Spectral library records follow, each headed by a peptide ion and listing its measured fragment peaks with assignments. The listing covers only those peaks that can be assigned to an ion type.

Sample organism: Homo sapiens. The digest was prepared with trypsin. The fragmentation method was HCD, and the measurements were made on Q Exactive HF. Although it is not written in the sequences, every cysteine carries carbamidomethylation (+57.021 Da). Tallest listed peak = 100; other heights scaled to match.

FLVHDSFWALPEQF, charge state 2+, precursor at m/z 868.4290
101.071 27% imm(Q)
110.072 25% imm(H)
120.081 44% imm(F)
159.092 10% imm(W)
166.086 25% y1
199.108 37% int PE-CO
227.103 82% int PE
240.098 27% int EQ-H2O
253.093 19% int HD
258.109 8% int EQ
276.134 97% y2-H2O
277.118 81% y2-NH3
294.145 54% y2
352.161 8% int VHD
355.162 100% int PEQ
520.241 81% y4
612.314 8% b5
633.327 8% y5
681.335 7% b6-H2O
699.346 21% b6
818.419 7% a7
828.402 6% b7-H2O
846.416 23% b7
1032.489 19% b8
1075.537 7% a9
1103.529 54% b9
1216.613 21% b10
Certainty: very strong, 99%

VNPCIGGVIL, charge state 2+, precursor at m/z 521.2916
132.102 90% y1
186.124 14% a2
197.092 22% b2-NH3
214.119 79% b2
230.096 22% int PC-CO
245.186 80% y2
258.091 100% int PC
327.203 26% int IGGV
371.174 61% int PCI
372.134 18% int NPC
428.196 15% int PCIG
471.203 13% b4
485.218 26% int NPCI
556.292 52% a5
584.287 74% b5
681.306 20% b7-NH3
698.327 35% b7
780.371 17% b8-NH3
797.397 32% b8
Certainty: very strong, 99%